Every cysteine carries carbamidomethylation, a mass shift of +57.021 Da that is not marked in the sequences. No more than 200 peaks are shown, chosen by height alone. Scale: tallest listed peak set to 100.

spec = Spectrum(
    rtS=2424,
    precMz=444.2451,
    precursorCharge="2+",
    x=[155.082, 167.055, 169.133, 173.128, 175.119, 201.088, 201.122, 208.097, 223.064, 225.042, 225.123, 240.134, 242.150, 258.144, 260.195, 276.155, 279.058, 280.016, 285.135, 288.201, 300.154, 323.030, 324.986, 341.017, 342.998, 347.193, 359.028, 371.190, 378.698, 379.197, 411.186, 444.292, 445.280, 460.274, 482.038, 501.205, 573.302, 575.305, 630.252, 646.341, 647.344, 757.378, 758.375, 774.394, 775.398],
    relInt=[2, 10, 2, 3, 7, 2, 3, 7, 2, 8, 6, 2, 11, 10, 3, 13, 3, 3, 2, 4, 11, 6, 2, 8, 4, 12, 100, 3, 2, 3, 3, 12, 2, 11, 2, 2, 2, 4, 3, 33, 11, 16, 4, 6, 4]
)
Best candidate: LQADLAEK
Certainty: 99%
Also possible: none
Modified residues: none | Calculated mass: 886.4760 Da | Source protein: Probable acyl-CoA dehydrogenase (PA3972, Q9HX44) | Protein's organism: Pseudomonas aeruginosa | Order not shown by the fragments: E7-K8
Fragment annotation: y6 at 646.341; y7-NH3 at 757.378; y2 at 276.155; y3 at 347.193; y6 isotope at 647.344; y4 at 460.274; b2 at 242.150; int. ADL at 300.154; y2-H2O at 258.144; b2-NH3 at 225.123; y7 at 774.394; y7-NH3 isotope at 758.375; y5 at 575.305; y7 isotope at 775.398; int. ADLA at 371.190; b4-NH3 at 411.186; y7-H2O++ at 378.698

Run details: The sample derives from Pseudomonas aeruginosa PAO1. Sample details: material: cells; medium: M9 minimal medium; time: 16 h (mid-log phase). The peptides come from proteins digested with trypsin. Acquisition instrument: Q Exactive.